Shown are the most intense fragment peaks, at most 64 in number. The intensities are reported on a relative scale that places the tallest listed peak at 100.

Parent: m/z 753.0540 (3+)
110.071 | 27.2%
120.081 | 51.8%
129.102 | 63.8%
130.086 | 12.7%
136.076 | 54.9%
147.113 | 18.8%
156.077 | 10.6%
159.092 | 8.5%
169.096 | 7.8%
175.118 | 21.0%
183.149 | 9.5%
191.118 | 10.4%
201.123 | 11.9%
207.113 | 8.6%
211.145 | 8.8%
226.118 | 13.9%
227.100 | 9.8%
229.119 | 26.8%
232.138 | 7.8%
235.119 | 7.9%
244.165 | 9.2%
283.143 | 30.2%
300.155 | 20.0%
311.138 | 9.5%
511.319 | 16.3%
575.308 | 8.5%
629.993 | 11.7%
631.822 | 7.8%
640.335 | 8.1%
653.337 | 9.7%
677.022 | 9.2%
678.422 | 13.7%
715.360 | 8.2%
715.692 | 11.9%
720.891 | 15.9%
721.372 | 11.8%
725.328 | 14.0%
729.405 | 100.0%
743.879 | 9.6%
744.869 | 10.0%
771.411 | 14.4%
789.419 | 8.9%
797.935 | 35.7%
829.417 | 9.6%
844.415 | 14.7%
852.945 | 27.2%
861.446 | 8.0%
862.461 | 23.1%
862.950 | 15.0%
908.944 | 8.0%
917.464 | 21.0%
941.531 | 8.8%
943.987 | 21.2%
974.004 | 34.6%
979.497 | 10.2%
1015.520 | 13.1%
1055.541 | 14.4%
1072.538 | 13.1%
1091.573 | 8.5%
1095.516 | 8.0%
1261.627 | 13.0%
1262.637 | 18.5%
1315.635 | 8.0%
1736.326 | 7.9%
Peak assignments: 110.07 immonium H; 120.08 immonium F; 136.08 immonium Y; 175.12 y1; 201.12 a2; 229.12 b2; 232.14 y2; 235.12 internal HP; 300.16 b3; 511.32 y8++; 653.34 y16+++; 677.02 y17+++; 715.36 y18+++; 715.69 y18+++ isotope; 720.89 y12-NH3++; 729.41 y12++; 789.42 y13-NH3++; 797.94 y13++; 862.46 y14++; 943.99 y15++; 979.50 y16++; 1072.54 y18++
Possible sequences:
1) IDAAYEHPSHDLIFIFRGR	99%
Chemical formula: C104H153N29O28 | Monoisotopic mass: 2256.1440 Da | Backbone bonds with an ion: 10 of 18 | Measured neutral mass: 2256.140 Da

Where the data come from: Fragmentation type: HCD. The sample consists of synthetic peptides.